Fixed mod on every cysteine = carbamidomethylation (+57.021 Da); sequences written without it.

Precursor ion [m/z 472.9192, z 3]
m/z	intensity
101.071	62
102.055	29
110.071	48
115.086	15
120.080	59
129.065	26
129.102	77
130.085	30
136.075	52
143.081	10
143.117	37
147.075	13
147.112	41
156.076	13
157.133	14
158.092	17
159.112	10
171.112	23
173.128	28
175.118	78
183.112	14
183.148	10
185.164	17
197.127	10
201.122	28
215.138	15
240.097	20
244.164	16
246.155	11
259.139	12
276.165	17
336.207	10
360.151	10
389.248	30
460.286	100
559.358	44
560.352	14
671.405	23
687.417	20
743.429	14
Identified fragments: immonium Q = 101.071, immonium E = 102.055, a2 = 147.075, y1-17 = 158.092, y1 = 175.118, y2-17 = 259.139, y2 = 276.165, b4 = 360.151, y3 = 389.248, y4 = 460.286, y5 = 559.358, y6 = 687.417
Peptide candidates: {"SSQGLEQQVAITR": "99%"}
Share of listed intensity explained: 39% | Cleavages seen: 7 of 12 | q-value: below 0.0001 | Protein: 2-oxoglutarate dehydrogenase-like, mitochondrial (Ogdhl, E9Q7L0) | Position in protein: 922-934 | Taxon: Mus musculus | Neutral mass: 1415.736 Da

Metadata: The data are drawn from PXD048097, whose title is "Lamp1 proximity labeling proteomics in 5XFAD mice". Taxon: Mus musculus. Sample conditions: treatment: proximity labeling with Lamp1 bait. Enzymatic digestion was performed using trypsin. Instrument: Q Exactive (fragmentation by HCD).